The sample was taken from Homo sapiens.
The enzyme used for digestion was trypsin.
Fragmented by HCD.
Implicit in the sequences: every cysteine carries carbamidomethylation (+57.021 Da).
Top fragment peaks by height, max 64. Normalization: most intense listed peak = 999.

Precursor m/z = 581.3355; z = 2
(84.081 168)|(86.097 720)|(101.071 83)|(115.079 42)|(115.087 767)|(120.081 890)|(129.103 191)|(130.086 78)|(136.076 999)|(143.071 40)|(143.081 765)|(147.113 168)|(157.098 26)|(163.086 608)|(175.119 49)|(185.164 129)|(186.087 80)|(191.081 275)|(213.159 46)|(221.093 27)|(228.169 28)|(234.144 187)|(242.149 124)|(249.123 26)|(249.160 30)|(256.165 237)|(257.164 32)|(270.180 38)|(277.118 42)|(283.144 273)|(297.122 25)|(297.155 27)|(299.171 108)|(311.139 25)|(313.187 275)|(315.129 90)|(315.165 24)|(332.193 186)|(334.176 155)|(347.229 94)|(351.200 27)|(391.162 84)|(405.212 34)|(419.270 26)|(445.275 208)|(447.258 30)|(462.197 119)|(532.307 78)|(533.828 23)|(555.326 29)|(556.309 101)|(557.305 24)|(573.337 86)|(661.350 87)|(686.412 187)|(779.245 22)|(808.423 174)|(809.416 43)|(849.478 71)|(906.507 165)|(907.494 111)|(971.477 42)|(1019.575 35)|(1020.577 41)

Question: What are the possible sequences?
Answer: (carb)-VLGYIQLGQK (prob. 0.99)

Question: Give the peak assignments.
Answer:
136.076 imm(Y)
115.087 a1
143.081 b1
86.097 imm(L/I)
313.187 b3
256.165 b2
445.275 y4
129.103 y1-H2O
686.412 y6
332.193 y3
147.113 y1
84.081 imm(K-NH3)
906.507 y8
334.176 int(LGY)
242.149 int(IQ)
299.171 int(QLG)
556.309 y5-NH3
573.337 y5
101.071 imm(Q)
186.087 int(GQ)
130.086 y1-NH3
849.478 y7
1020.577 y9 iso1
1019.575 y9
405.212 int(YIQ)
447.258 int(LGYI)
228.169 a2
221.093 int(GY)
315.165 y3-NH3